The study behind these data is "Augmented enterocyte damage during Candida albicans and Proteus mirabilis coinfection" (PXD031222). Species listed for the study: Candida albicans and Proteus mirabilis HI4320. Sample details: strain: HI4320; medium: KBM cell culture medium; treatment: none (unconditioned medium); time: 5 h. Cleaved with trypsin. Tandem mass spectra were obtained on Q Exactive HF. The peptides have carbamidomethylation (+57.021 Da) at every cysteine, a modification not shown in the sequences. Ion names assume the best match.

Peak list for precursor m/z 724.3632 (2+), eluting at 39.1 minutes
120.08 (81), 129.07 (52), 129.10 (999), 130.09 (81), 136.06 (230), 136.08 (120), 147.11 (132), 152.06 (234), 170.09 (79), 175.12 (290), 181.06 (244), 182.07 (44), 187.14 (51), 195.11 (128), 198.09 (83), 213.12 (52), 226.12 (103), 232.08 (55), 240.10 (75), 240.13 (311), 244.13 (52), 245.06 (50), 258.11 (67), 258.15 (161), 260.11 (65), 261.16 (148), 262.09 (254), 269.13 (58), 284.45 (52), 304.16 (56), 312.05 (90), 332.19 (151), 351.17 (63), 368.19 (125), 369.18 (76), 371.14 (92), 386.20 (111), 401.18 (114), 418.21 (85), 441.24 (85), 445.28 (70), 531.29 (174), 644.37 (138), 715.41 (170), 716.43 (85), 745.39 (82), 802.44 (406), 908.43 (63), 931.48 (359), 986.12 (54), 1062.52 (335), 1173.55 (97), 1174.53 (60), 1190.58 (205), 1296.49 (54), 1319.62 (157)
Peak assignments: y1 (175.12), y2 (304.16), y3 (418.21), y4 (531.29), y5 (644.37), y6 (715.41), y7 (802.44), y8 (931.48), y9 (1062.52), y10 (1190.58), y11 (1319.62), b2 (258.15), b3 (386.20), y3-NH3 (401.18), y10-NH3 (1173.55), b2-H2O (240.13), b3-H2O (368.19), b3-NH3 (369.18), internal-EQ-H2O (240.10), internal-EQ (258.11), internal-QM (260.11)
Candidates, best first:
#1 KEQMESALLNER (99%)
Theoretical neutral mass: 1446.7137 Da
Precursor error: -1.3 ppm
Explained intensity: 45%
Backbone bonds with an ion: 11 of 11
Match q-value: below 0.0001
From protein: Phenylalanine--tRNA ligase alpha subunit (pheS, B4ETL0)
Precursor neutral mass: 1446.712 Da
Residues the ladder does not order: none